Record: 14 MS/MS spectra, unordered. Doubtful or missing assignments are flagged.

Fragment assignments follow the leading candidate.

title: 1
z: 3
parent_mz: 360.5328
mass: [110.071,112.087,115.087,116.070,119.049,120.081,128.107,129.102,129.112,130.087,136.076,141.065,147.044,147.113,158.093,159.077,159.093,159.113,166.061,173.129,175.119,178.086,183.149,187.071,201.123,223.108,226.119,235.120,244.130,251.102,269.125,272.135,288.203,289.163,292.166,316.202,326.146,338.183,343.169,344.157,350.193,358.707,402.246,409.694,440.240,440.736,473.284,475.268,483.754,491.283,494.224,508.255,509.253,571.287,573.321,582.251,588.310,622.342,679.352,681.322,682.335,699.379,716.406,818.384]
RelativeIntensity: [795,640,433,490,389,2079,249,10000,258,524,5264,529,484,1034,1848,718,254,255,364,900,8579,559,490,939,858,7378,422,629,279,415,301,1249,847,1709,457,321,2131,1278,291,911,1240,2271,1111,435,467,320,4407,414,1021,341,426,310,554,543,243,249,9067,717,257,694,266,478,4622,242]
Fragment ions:
m/z 175.119: y(1) +R
m/z 289.163: y(2) +N
m/z 402.246: y(3) +I
m/z 473.284: y(4) +A
m/z 588.310: y(5) +D
m/z 716.406: y(6) +K
m/z 358.707: y(6)++
m/z 440.240: y(7)++ +Y
m/z 483.754: y(8)++ +S
m/z 201.123: b(2) +IS
m/z 158.093: y(1)-NH3
m/z 272.135: y(2)-NH3
m/z 571.287: y(5)-NH3
m/z 699.379: y(6)-NH3
m/z 350.193: y(6)-NH3++
m/z 173.129: a(2)
m/z 159.077: internal-DA-CO
m/z 187.071: internal-DA
m/z 223.108: internal-SY-CO
m/z 244.130: internal-KD
m/z 251.102: internal-SY
m/z 292.166: internal-YK
m/z 494.224: internal-SYKD
m/z 112.087: imm. R-NH3
m/z 129.112: imm. R
m/z 136.076: imm. Y
Possible peptides: {"ISYKDAINR": "high, 99%"}
Theoretical neutral mass: 1078.5771 Da
Protein's organism: Homo sapiens

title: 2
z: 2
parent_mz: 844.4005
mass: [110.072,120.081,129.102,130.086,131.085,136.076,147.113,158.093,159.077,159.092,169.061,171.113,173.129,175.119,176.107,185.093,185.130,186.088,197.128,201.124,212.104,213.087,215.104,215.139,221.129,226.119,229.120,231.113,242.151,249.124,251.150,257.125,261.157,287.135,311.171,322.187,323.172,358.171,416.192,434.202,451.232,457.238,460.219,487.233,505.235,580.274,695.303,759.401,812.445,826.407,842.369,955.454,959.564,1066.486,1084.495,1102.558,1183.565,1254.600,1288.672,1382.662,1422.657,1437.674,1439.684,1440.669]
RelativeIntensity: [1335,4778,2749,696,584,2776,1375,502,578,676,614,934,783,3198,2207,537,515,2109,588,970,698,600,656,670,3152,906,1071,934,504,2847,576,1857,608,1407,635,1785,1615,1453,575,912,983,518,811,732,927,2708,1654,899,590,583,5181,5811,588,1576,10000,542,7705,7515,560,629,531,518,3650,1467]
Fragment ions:
m/z 175.119: y(1) +R
m/z 322.187: y(2) +F
m/z 451.232: y(3) +E
m/z 580.274: y(4) +E
m/z 695.303: y(5) +D
m/z 842.369: y(6) +F
m/z 955.454: y(7) +L
m/z 1084.495: y(8) +E
m/z 1183.565: y(9) +V
m/z 1254.600: y(10) +A
m/z 1382.662: y(11) +Q
m/z 1439.684: y(12) +G
m/z 249.124: b(2) +FT
m/z 434.202: b(4) +GQ
m/z 158.093: y(1)-NH3
m/z 1066.486: y(8)-H2O
m/z 1422.657: y(12)-NH3
m/z 231.113: b(2)-H2O
m/z 416.192: b(4)-H2O
m/z 487.233: b(5)-H2O
m/z 221.129: a(2)
m/z 159.077: internal-TG
m/z 171.113: internal-AV
m/z 186.088: internal-GQ
m/z 201.124: internal-VE-CO
m/z 229.120: internal-VE
m/z 257.125: internal-GQA
m/z 287.135: internal-TGQ
m/z 358.171: internal-TGQA
m/z 120.081: imm. F
Possible peptides: {"FTGQAVELFDEEFR": "high, 99%"}
Theoretical neutral mass: 1686.7890 Da
Protein's organism: Homo sapiens

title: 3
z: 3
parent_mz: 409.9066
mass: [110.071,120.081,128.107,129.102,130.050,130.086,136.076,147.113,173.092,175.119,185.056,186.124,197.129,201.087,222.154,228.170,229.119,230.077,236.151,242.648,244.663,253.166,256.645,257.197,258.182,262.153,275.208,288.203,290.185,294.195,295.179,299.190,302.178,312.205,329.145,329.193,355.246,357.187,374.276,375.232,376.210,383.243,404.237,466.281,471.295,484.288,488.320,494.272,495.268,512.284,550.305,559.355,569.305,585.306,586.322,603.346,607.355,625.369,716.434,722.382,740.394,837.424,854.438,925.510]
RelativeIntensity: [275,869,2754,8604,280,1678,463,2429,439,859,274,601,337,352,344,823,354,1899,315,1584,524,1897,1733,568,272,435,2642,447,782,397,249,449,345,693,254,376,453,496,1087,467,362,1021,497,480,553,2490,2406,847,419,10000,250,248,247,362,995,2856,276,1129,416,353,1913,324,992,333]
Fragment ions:
m/z 147.113: y(1) +K
m/z 488.320: y(4) +KVN
m/z 244.663: y(4)++
m/z 294.195: y(5)++ +V
m/z 740.394: b(7)
m/z 484.288: b(9)++ +KV
m/z 129.102: y(1)-H2O
m/z 130.086: y(1)-NH3
m/z 471.295: y(4)-NH3
m/z 236.151: y(4)-NH3++
m/z 722.382: b(7)-H2O
m/z 404.237: precursor-NH3+++
Possible peptides: {"QTPKEGVKVNK": "fairly high, 90%"}
Theoretical neutral mass: 1226.6983 Da
Protein's organism: Homo sapiens

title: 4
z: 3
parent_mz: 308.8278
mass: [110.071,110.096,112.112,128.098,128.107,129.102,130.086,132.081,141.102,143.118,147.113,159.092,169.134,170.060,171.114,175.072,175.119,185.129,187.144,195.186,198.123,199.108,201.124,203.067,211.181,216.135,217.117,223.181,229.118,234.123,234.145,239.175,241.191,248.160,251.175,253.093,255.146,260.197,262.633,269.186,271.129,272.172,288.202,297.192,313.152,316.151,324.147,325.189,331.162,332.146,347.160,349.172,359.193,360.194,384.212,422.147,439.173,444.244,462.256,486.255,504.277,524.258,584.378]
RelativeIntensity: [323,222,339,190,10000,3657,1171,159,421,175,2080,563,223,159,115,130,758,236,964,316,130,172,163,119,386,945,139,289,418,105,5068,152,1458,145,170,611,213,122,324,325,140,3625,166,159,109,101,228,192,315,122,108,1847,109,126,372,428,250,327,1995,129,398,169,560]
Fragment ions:
m/z 175.119: y(1) +R
m/z 272.172: y(2) +P
m/z 524.258: y(4) +HD
m/z 262.633: y(4)++
m/z 255.146: y(2)-NH3
m/z 347.160: y(5)-NH3++
m/z 187.144: a(2)
m/z 110.071: imm. H
m/z 159.092: imm. W
Possible peptides: {"TLWHDPR": "low, 55%", "VEFSISDK": "very low, 25%"}

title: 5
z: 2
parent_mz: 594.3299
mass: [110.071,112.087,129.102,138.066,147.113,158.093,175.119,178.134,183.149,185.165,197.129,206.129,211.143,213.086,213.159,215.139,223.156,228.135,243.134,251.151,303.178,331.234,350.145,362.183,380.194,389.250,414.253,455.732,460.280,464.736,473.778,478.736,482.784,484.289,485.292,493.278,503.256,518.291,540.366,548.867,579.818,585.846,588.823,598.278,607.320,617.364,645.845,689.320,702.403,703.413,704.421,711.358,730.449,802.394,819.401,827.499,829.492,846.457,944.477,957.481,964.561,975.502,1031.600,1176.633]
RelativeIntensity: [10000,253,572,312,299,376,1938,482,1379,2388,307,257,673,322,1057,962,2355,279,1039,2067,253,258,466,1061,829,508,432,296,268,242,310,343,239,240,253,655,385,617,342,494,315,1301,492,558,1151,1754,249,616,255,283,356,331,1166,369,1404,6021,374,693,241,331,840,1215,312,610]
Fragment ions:
m/z 147.113: y(1) +K
m/z 331.234: y(3) +LA
m/z 460.280: y(4) +E
m/z 702.403: y(6) +EL
m/z 846.457: y(8) +GS
m/z 975.502: y(9) +E
m/z 213.159: b(2) +VL
m/z 129.102: y(1)-H2O
m/z 957.481: y(9)-H2O
m/z 185.165: a(2)
Possible peptides: {"VLEGSELELAK": "fairly high, 90%"}
Theoretical neutral mass: 1186.6445 Da
Protein's organism: Homo sapiens

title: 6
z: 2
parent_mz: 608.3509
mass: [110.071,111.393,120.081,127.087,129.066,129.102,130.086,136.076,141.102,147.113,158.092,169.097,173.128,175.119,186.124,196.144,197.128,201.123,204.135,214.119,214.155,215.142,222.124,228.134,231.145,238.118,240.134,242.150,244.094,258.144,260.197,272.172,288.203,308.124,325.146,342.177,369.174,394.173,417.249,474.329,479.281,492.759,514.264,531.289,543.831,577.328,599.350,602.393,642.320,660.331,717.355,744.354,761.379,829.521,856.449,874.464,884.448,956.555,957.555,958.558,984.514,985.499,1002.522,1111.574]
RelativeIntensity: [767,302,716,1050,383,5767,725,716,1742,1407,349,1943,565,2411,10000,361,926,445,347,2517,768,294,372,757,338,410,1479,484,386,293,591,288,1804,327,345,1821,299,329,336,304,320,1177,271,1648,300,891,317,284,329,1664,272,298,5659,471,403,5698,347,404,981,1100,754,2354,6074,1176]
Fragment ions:
m/z 147.113: y(1) +K
m/z 260.197: y(2) +L
m/z 474.329: y(4) +TL
m/z 602.393: y(5) +Q
m/z 829.521: y(7) +NI
m/z 958.558: y(8) +E
m/z 543.831: y(9)++ +K
m/z 258.144: b(2) +EK
m/z 129.102: y(1)-H2O
m/z 130.086: y(1)-NH3
m/z 240.134: b(2)-H2O
m/z 369.174: b(3)-H2O
m/z 599.350: precursor-H2O++
Possible peptides: {"EKENIQTLLK": "fairly high, 90%"}
Theoretical neutral mass: 1214.6871 Da
Protein's organism: Homo sapiens

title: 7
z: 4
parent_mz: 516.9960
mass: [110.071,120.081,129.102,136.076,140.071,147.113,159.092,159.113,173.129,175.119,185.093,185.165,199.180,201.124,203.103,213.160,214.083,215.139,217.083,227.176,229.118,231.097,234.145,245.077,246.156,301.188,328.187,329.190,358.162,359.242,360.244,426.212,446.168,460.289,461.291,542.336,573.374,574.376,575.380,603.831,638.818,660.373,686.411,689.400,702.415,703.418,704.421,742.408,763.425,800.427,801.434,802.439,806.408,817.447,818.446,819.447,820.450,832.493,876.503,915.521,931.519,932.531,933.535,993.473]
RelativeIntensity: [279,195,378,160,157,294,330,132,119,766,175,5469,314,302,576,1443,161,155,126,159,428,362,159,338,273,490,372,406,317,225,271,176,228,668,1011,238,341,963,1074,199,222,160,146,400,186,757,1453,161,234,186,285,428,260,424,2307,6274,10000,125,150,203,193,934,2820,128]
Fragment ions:
m/z 147.113: y(1) +K
m/z 993.473: y(8)
m/z 638.818: y(11)++ +PSV
m/z 426.212: y(11)+++
m/z 231.097: b(2) +TE
m/z 129.102: y(1)-H2O
m/z 203.103: a(2)
m/z 110.071: imm. H
m/z 159.092: imm. W
Possible peptides: {"TEWGSDLPSVESHLENHK": "low, 60%"}

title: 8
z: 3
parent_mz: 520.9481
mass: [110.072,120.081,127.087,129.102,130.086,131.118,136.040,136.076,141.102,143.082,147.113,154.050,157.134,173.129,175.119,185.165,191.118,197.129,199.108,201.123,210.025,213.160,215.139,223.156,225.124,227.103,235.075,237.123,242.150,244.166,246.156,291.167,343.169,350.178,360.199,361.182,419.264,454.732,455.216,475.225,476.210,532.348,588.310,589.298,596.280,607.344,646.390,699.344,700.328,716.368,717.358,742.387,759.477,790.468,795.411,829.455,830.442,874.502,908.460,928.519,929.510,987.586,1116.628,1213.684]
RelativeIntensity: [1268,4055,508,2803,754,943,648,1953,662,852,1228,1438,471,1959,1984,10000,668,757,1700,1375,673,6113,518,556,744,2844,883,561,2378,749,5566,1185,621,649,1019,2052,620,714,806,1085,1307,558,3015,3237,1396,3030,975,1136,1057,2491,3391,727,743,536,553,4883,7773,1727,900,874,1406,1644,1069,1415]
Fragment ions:
m/z 147.113: y(1) +K
m/z 291.167: y(3) +GS
m/z 419.264: y(4) +K
m/z 532.348: y(5) +L
m/z 646.390: y(6) +N
m/z 759.477: y(7) +L
m/z 874.502: y(8) +D
m/z 987.586: y(9) +I
m/z 1116.628: y(10) +E
m/z 1213.684: y(11) +P
m/z 607.344: y(11)++
m/z 201.123: b(2) +IS
m/z 129.102: y(1)-H2O
m/z 130.086: y(1)-NH3
m/z 173.129: a(2)
Possible peptides: {"ISM[+15.9949]PEIDLNLKGSK": "high, 99%"}
Theoretical neutral mass: 1559.8229 Da
Protein's organism: Homo sapiens

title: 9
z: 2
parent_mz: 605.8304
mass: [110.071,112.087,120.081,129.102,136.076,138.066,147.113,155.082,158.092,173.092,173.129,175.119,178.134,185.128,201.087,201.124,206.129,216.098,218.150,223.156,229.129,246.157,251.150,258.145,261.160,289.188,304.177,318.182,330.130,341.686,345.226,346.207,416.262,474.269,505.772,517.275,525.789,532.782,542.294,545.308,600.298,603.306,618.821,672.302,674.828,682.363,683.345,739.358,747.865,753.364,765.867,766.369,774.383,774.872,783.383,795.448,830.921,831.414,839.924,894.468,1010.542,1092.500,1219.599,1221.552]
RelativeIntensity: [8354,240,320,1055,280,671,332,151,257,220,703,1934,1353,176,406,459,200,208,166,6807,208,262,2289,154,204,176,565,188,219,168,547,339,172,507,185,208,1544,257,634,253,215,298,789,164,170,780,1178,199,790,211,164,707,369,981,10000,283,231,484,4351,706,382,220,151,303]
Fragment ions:
m/z 175.119: y(1) +R
m/z 345.226: y(3) +AV
m/z 416.262: y(4) +A
m/z 545.308: y(5) +E
m/z 682.363: y(6) +H
m/z 341.686: y(6)++
m/z 795.448: y(7) +I
m/z 1010.542: y(9) +SQ
m/z 505.772: y(9)++
m/z 201.124: b(2) +SL
m/z 158.092: y(1)-NH3
m/z 173.129: a(2)
m/z 110.071: imm. H
m/z 112.087: imm. R-NH3
Possible peptides: {"SLSQIHEAAVR": "high, 98%"}
Theoretical neutral mass: 1209.6466 Da
Protein's organism: Homo sapiens

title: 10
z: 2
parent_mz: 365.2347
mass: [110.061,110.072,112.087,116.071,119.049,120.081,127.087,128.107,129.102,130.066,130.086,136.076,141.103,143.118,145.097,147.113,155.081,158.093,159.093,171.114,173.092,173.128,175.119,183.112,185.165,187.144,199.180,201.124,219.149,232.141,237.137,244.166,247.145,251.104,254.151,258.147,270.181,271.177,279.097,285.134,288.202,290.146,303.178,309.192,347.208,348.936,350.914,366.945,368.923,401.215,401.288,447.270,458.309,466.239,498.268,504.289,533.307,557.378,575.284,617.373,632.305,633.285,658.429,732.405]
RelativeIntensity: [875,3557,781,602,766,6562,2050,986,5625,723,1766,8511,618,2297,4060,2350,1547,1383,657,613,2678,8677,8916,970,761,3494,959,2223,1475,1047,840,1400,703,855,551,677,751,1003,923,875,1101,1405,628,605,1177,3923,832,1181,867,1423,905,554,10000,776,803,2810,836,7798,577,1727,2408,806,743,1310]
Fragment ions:
m/z 175.119: y(1) +R
m/z 288.202: y(2) +I
m/z 401.288: y(3) +L
m/z 458.309: y(4) +G
m/z 557.378: y(5) +V
m/z 658.429: y(6) +T
m/z 173.092: b(2) +AT
m/z 158.093: y(1)-NH3
m/z 271.177: y(2)-NH3
m/z 155.081: b(2)-H2O
m/z 254.151: b(3)-H2O
m/z 145.097: a(2)
m/z 244.166: a(3)
m/z 258.147: internal-TVG
m/z 270.181: internal-VGL
m/z 112.087: imm. R-NH3
Possible peptides: {"ATVGLIR": "high, 99%"}
Theoretical neutral mass: 728.4545 Da
Protein's organism: Homo sapiens

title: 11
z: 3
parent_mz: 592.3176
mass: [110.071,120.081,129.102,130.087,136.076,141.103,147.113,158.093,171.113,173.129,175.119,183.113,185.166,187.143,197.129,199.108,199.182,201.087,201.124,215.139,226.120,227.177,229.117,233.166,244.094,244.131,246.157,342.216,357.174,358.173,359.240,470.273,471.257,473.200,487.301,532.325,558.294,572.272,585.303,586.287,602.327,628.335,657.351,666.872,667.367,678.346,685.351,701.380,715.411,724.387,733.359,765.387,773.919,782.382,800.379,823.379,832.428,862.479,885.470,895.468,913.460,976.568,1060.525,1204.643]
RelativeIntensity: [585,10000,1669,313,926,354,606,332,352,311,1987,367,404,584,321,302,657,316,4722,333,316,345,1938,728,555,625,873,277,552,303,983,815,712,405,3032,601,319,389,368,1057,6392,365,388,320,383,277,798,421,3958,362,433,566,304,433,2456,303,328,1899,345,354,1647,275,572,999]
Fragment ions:
m/z 175.119: y(1) +R
m/z 246.157: y(2) +A
m/z 359.240: y(3) +L
m/z 487.301: y(4) +Q
m/z 602.327: y(5) +D
m/z 715.411: y(6) +L
m/z 862.479: y(7) +F
m/z 1204.643: y(11)
m/z 666.872: y(12)++ +K
m/z 724.387: y(13)++ +D
m/z 773.919: y(14)++ +V
m/z 229.117: b(2) +DL
m/z 628.335: b(6)
m/z 685.351: b(7) +G
m/z 800.379: b(8) +D
m/z 913.460: b(9) +I
m/z 1060.525: b(10) +F
m/z 765.387: b(14)++
m/z 158.093: y(1)-NH3
m/z 342.216: y(3)-NH3
m/z 470.273: y(4)-NH3
m/z 585.303: y(5)-NH3
m/z 782.382: b(8)-H2O
m/z 895.468: b(9)-H2O
m/z 201.124: a(2)
m/z 885.470: a(9)
m/z 244.094: internal-DQ
m/z 244.131: internal-DK
m/z 357.174: internal-LDQ
m/z 358.173: internal-DKGG
m/z 120.081: imm. F
Possible peptides: {"DLVDKGGDIFLDQLAR": "high, 99%"}
Theoretical neutral mass: 1773.9261 Da
Protein's organism: Homo sapiens

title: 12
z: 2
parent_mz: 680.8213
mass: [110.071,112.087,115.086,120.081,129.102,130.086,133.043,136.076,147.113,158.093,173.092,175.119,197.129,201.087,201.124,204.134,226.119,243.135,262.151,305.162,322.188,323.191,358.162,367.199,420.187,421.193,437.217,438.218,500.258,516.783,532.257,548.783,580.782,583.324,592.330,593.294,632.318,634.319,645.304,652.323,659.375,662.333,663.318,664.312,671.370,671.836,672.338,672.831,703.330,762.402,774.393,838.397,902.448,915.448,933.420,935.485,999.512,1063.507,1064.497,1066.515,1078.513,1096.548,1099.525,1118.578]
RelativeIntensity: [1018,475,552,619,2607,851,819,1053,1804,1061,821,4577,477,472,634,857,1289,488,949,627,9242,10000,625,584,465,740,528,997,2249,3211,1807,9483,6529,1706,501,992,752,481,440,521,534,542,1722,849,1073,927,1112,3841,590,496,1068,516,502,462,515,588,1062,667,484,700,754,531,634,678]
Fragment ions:
m/z 175.119: y(1) +R
m/z 838.397: y(7)
m/z 1063.507: y(9) +PQ
m/z 532.257: y(9)++
m/z 580.782: y(10)++ +P
m/z 645.304: y(11)++ +E
m/z 201.087: b(2) +AE
m/z 158.093: y(1)-NH3
m/z 774.393: y(7)-CH4SO
m/z 902.448: y(8)-CH4SO
m/z 999.512: y(9)-CH4SO
m/z 500.258: y(9)-CH4SO++
m/z 548.783: y(10)-CH4SO++
m/z 173.092: a(2)
m/z 112.087: imm. R-NH3
Possible peptides: {"AEPPQAM[+15.9949]NALM[+15.9949]R": "fairly high, 90%"}
Theoretical neutral mass: 1359.6275 Da
Protein's organism: Homo sapiens

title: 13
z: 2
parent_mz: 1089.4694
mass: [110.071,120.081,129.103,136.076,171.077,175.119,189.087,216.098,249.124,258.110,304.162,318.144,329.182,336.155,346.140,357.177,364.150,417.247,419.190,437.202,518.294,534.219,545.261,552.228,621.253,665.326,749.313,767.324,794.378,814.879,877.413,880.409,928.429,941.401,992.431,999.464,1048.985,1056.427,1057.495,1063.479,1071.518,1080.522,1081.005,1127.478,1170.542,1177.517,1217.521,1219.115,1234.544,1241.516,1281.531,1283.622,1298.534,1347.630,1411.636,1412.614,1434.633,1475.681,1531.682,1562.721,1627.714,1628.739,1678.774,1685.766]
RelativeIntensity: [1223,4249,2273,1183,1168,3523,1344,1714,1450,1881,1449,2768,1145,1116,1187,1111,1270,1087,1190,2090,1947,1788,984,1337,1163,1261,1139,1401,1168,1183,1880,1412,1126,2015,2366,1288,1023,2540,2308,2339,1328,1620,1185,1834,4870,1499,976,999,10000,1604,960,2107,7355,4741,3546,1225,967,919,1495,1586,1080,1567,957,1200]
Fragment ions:
m/z 175.119: y(1) +R
m/z 304.162: y(2) +E
m/z 417.247: y(3) +L
m/z 518.294: y(4) +T
m/z 665.326: y(5) +M[+15.9949]
m/z 794.378: y(6) +E
m/z 941.401: y(7) +M[+15.9949]
m/z 1056.427: y(8) +D
m/z 1127.478: y(9) +A
m/z 1241.516: y(10) +N
m/z 621.253: y(10)++
m/z 1298.534: y(11) +G
m/z 1411.636: y(12) +L
m/z 189.087: b(2) +ST
m/z 336.155: b(3) +F
m/z 437.202: b(4) +T
m/z 552.228: b(5) +D
m/z 767.324: b(7) +SQ
m/z 880.409: b(8) +L
m/z 877.413: y(7)-CH4SO
m/z 992.431: y(8)-CH4SO
m/z 1063.479: y(9)-CH4SO
m/z 1177.517: y(10)-CH4SO
m/z 1234.544: y(11)-CH4SO
m/z 1281.531: y(11)-NH3
m/z 1347.630: y(12)-CH4SO
m/z 1475.681: y(13)-CH4SO
m/z 1562.721: y(14)-CH4SO
m/z 171.077: b(2)-H2O
m/z 318.144: b(3)-H2O
m/z 419.190: b(4)-H2O
m/z 534.219: b(5)-H2O
m/z 749.313: b(7)-H2O
m/z 216.098: internal-SQ
m/z 249.124: internal-TF
m/z 329.182: internal-SQL
m/z 346.140: internal-FTD-H2O
m/z 364.150: internal-FTD
m/z 120.081: imm. F
Possible peptides: {"STFTDSQLGNADM[+15.9949]EM[+15.9949]TLER": "high, 99%"}
Theoretical neutral mass: 2176.9253 Da
Protein's organism: Homo sapiens

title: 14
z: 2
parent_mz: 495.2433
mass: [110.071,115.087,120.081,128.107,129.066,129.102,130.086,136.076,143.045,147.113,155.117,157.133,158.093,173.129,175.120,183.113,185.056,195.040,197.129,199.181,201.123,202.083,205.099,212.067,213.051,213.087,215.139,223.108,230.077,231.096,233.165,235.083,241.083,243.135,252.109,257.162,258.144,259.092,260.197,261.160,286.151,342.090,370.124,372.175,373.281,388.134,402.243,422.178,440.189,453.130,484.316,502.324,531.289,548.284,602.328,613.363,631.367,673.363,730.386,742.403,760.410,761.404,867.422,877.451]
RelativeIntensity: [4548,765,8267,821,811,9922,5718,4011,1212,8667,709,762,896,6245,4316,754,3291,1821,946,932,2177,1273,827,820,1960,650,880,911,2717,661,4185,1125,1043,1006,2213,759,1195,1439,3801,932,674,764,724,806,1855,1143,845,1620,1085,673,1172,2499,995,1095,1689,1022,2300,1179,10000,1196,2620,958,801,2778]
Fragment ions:
m/z 147.113: y(1) +K
m/z 260.197: y(2) +L
m/z 373.281: y(3) +L
m/z 502.324: y(4) +E
m/z 631.367: y(5) +E
m/z 760.410: y(6) +E
m/z 230.077: b(2) +DN
m/z 129.102: y(1)-H2O
m/z 130.086: y(1)-NH3
m/z 484.316: y(4)-H2O
m/z 742.403: y(6)-H2O
m/z 212.067: b(2)-H2O
m/z 213.051: b(2)-NH3
m/z 342.090: b(3)-NH3
m/z 202.083: a(2)
m/z 370.124: internal-EEE-H2O
m/z 372.175: internal-EEL
m/z 388.134: internal-EEE
Possible peptides: {"DNEEELLK": "high, 99%"}
Theoretical neutral mass: 988.4713 Da
Protein's organism: Homo sapiens

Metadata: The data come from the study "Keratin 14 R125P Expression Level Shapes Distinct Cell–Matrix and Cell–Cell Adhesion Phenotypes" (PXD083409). The sample was obtained from Homo sapiens. Experimental condition: material: integrin adhesion complexes from keratinocytes; time: 72 h culture; extract: DTBP-crosslinked integrin adhesion complex isolation, in-gel trypsin digestion. Protease for the digest: trypsin. The mass spectrometer was Q Exactive HF.